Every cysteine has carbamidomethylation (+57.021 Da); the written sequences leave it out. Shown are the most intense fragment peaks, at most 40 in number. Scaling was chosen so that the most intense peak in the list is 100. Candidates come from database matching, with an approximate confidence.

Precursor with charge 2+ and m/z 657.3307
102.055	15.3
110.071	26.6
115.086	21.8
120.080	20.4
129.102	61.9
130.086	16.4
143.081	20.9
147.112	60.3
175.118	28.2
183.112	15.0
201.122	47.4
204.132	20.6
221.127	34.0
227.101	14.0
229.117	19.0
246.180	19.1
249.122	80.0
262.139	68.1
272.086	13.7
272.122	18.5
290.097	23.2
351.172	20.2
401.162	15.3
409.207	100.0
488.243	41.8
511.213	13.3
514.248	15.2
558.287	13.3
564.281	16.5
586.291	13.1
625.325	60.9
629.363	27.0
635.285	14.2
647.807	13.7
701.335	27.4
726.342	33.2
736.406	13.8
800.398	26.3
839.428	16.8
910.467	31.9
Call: AAEELVHNVM[+15.9949]GK
Posterior probability: 99%
PTMs: oxidation on M10 | Chemical formula: C55H92N16O19S | Precursor mass error: +1.8 ppm | Bond coverage: 9 of 11 | Precursor neutral mass: 1312.647 Da | Residues the ladder does not order: N8-V9
Marked peaks:
mz,ion
147.112,y1
204.132,y2
351.172,y3
564.281,y5
701.335,y6
800.398,y7
586.291,y10++
143.081,b2
272.122,b3
401.162,b4
514.248,b5
129.102,y1-H2O
130.086,y1-NH3
736.406,y7-CH4SO
115.086,a2
625.325,precursor-CH4SO++
102.055,immonium E
110.071,immonium H

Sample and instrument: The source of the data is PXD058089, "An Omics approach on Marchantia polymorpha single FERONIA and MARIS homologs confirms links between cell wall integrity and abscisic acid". The sample under study is from Marchantia polymorpha. Experimental condition: run type: fraction series; material: thallus with rhizoids; pooled conditions: Tak-1, Tak-2, Mpfer-1, Mpmri-1; extract: strong cation exchange fractionation; fraction: SCX fraction 7. The proteins underwent trypsin digestion. Precursors were fragmented using HCD; instrument: Q Exactive Plus.